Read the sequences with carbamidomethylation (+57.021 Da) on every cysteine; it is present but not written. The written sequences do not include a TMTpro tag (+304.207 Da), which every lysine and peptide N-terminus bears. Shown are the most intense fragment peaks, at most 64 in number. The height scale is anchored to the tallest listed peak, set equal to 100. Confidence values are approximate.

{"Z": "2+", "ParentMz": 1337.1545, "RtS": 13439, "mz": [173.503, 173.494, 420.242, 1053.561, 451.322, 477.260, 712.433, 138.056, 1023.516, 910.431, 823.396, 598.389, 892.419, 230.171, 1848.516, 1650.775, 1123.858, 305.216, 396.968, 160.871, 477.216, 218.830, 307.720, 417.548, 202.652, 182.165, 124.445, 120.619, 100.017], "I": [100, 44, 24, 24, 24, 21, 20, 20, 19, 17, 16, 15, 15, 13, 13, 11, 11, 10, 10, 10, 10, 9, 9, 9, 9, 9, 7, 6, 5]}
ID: DGTGGMSIYGETFPDENFK [high, 99%]
Mods: only the fixed ones
Calculated mass: 2672.2925 Da
Precursor mass error: +0.7 ppm
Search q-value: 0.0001
Order not fixed by the main ion series: T3-M6, Y9-F13, P14-E16
Annotated peaks: 305.22 [intact tag], 420.24 [b1], 451.32 [y1], 477.26 [b2], 598.39 [y2], 712.43 [y3], 823.40 [b6], 892.42 [b7-H2O], 910.43 [b7], 1023.52 [b8], 1053.56 [y6]

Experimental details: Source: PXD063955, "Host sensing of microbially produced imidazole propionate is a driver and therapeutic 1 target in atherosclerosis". Sampled organism(s): Mus musculus. The digest was prepared with trypsin. Fragmentation: HCD; instrument: Orbitrap Fusion.